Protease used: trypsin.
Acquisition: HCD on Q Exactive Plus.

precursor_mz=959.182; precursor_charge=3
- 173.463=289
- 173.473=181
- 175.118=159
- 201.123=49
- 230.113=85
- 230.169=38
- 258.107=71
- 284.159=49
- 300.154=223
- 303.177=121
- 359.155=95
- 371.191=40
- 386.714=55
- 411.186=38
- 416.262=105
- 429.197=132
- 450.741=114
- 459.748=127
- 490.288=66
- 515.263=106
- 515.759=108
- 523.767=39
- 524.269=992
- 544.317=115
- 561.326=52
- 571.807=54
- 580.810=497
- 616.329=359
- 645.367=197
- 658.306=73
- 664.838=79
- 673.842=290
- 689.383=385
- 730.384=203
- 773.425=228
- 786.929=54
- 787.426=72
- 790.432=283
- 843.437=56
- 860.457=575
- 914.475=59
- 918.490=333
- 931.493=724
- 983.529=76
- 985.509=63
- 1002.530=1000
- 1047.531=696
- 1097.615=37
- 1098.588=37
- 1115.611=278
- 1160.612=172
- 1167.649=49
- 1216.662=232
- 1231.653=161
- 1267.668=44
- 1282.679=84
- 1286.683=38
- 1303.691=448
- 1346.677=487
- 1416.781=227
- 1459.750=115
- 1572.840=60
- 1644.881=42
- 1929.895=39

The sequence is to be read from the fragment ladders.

For precursor m/z 959.182 and charge 3+: neutral mass 2874.524 Da.

With water plus a proton (19.018) as the starting point, the y ladder from the C-terminus reads:
y1 175.118: +156.100 = R
y2 303.177: +128.059 = Q
y3 416.262: +113.085 = L/I
y4 544.317: +128.055 = Q
y5 645.367: +101.050 = T
y6 773.425: +128.058 = Q
y7 860.457: +87.032 = S
y8 931.493: +71.036 = A
y9 1002.530: +71.037 = A
y10 1115.611: +113.081 = L/I
y11 1216.662: +101.051 = T
y12 1303.691: +87.029 = S
y13 1416.781: +113.090 = L/I
y15 1644.881: +228.100 = maybe D + L/I, or E + V, or M + P, or N + N; order not shown
MH+ - last y ion: 1230.65 = a gap of unknown composition

b ions in order from the N-terminus, measured from a proton (1.007):
b2 490.288: +489.281 = maybe L/I + M(+15.99), or P + Y, after taking off the terminal +229.16; order not shown
b3 561.326: +71.038 = A
b4 689.383: +128.057 = Q
b5 790.432: +101.049 = T
b6 918.490: +128.058 = Q
b7 1047.531: +129.041 = E
b8 1160.612: +113.081 = L/I
b9 1231.653: +71.041 = A
b10 1346.677: +115.024 = D
b11 1459.750: +113.073 = L/I
b12 1572.840: +113.090 = L/I

Sequence with mass gaps: <gap 489.281>AQTQELADLLSTLAASQTQLQR. Each L may be isoleucine.

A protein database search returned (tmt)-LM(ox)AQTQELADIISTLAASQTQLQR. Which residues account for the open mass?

(tmt)-LM(ox) weighs 489.282, for the gap of 489.281.
Its calculated mass is 2874.532 Da, and the precursor gives 2874.524.

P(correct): 0.99
Peak assignments: y1 (175.118) | internal IS (201.123) | internal QT (230.113) | whole tag (230.169) | internal QE (258.107) | internal LAD (300.154) | y2 (303.177) | internal TQE (359.155) | internal QEL (371.191) | y3 (416.262) | internal ELAD (429.197) | b2 (490.288) | y4 (544.317) | b3 (561.326) | y5 (645.367) | b4 (689.383) | y6 (773.425) | b5 (790.432) | y7-17 (843.437) | y7 (860.457) | b6 (918.490) | y8 (931.493) | b7-64 (983.529) | y9-17 (985.509) | y9 (1002.530) | b7 (1047.531) | y10-17 (1098.588) | y10 (1115.611) | b8 (1160.612) | b9-64 (1167.649) | y11 (1216.662) | b9 (1231.653) | b10-64 (1282.679) | y12 (1303.691) | b10 (1346.677) | y13 (1416.781) | b11 (1459.750) | b12 (1572.840) | y15 (1644.881)